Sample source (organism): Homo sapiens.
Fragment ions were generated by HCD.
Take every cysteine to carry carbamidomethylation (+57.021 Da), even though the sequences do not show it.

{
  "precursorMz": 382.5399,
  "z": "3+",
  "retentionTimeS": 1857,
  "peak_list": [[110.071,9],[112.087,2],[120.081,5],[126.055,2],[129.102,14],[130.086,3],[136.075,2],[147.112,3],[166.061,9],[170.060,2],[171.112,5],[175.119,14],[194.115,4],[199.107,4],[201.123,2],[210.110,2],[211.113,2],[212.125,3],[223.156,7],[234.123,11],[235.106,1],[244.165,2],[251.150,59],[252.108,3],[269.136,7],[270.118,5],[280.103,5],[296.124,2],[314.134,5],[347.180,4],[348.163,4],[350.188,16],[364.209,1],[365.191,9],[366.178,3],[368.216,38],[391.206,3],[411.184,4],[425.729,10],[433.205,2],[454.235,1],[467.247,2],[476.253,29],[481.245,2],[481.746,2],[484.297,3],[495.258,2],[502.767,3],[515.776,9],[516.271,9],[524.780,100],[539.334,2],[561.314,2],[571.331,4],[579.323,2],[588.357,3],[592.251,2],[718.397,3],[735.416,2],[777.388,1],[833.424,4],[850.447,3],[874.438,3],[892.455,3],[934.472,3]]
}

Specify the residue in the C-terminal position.
Arginine (R)

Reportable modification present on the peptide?
No modification to report.

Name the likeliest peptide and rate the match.
  PPTDFSGLRR (confidence 99%)

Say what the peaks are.
  524.78 y9^2+
  368.22 y6^2+
  476.25 y8^2+
  350.19 y9^3+
  175.12 y1
  425.73 y7^2+
  515.78 y9-18^2+
  516.27 y9-17^2+
  120.08 Imm-F
  171.11 int(GL)
  314.13 int(PTD)
  411.18 b4
  199.11 int(PT)
  833.42 y7-17
  571.33 y5-17
  934.47 y8-17
  484.30 y4-17
  588.36 y5
  718.40 y6-17
  850.45 y7
  467.25 y8-18^2+
  112.09 Imm-R-17
  296.12 int(PTD-18)
  235.11 int(FS)